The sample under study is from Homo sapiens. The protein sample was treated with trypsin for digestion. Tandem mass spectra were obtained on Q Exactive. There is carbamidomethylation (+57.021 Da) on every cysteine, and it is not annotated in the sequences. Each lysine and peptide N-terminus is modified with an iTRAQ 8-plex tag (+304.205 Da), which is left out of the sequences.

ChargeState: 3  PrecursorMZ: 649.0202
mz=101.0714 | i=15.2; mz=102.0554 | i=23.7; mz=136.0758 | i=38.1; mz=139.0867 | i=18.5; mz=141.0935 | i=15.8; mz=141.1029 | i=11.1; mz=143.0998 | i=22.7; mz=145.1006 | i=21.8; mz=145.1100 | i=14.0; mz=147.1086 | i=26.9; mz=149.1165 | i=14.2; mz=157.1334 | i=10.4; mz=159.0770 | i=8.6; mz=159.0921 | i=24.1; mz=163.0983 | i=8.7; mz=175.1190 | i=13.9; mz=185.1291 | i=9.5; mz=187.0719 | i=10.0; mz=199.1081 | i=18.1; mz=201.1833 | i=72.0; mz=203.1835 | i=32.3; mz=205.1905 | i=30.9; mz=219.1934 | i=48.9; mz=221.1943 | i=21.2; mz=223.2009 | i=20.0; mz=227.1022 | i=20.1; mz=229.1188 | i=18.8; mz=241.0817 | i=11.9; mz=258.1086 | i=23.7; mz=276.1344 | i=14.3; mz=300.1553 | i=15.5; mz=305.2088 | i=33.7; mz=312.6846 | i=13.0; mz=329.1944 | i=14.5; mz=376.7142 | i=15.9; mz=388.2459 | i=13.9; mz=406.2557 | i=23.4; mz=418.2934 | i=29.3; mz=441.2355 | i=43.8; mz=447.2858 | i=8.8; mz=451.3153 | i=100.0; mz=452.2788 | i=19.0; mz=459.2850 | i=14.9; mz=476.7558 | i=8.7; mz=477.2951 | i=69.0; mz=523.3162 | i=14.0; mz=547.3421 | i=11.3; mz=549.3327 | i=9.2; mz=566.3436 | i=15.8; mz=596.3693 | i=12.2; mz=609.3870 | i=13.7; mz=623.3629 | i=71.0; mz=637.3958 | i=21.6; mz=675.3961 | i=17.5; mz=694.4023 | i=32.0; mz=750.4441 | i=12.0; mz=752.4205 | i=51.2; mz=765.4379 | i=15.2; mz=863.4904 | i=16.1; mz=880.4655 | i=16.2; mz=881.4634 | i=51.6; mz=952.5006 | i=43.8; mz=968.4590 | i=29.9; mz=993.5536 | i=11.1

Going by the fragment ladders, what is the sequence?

The precursor m/z of 649.0202 at charge 3+ translates to a neutral mass of 1944.039 Da.

The y ladder begins at 19.018 (water plus a proton) and is read from the C-terminus:
y1 451.3153: +432.2975 = K(+304.21)
y2 566.3436: +115.0283 = D
y3 623.3629: +57.0193 = G
y4 694.4023: +71.0394 = A
y5 765.4379: +71.0356 = A
y6 880.4655: +115.0276 = D
y7 993.5536: +113.0881 = L/I
From: last y ion; to: whole peptide (MH+); difference: 951.49 = a gap (residues unknown)

The b series goes from the N-terminus, and its starting value is a proton (1.007):
b1 406.2557: +405.2484 = T with the terminal +304.21
b2 477.2951: +71.0394 = A
b4 752.4205: +275.1254 = a gap that could be F + Q
b5 881.4634: +129.0429 = E
b6 952.5006: +71.0372 = A

Reading, N- to C-terminus: TA(275.1254 Da)EALDAAGDK (unresolved stretches are given as masses). Mass does not tell L from I, so L stands for either.

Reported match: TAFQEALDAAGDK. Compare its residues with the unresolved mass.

275.1254 = FQ (calculated 275.127)
The peptide's calculated mass is 1944.041 Da.

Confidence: confident
Ions assigned: 101.07 is Imm-Q; 102.06 is Imm-E; 258.11 is internal DAA; 300.16 is internal ALD; 305.21 is tag ion; 406.26 is b_1; 441.24 is y_10(3+); 451.32 is y_1; 459.29 is b_2-H2O; 477.30 is b_2; 566.34 is y_2; 596.37 is a_3; 623.36 is y_3; 694.40 is y_4; 752.42 is b_4; 765.44 is y_5; 880.47 is y_6; 881.46 is b_5; 952.50 is b_6; 993.55 is y_7